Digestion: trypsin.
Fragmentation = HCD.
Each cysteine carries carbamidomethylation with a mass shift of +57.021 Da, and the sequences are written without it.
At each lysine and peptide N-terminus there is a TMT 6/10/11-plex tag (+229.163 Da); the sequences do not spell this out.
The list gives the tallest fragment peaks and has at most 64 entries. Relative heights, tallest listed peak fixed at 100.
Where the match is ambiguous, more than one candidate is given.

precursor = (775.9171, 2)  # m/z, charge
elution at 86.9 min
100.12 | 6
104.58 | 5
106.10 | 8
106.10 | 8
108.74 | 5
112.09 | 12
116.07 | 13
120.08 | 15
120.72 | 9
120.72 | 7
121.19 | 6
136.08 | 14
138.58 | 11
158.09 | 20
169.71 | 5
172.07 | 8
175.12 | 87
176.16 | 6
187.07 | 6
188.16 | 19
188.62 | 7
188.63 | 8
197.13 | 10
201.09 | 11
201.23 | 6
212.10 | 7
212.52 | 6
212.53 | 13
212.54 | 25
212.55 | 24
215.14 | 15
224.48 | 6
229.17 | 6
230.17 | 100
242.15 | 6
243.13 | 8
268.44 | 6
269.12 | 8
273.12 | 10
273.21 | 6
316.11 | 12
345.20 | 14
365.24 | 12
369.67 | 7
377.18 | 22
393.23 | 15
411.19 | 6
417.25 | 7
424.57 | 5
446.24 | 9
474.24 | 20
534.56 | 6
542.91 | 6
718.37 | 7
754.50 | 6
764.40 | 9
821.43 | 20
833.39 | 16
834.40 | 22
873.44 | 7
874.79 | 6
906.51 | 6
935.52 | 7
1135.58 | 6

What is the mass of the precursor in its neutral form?
1549.820 Da = 2 × (m/z − 1.00728).

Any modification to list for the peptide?
No reportable modification.

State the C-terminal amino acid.
R = arginine.

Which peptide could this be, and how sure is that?
- YIEEGLAEIER (confidence 98%)

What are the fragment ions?
112.09 -> immonium R-NH3, 136.08 -> immonium Y, 158.09 -> y1-NH3, 175.12 -> y1, 230.17 -> whole tag, 242.15 -> internal-GLA, 316.11 -> internal-EEG, 365.24 -> a1, 393.23 -> b1, 417.25 -> y3, 764.40 -> b4, 821.43 -> b5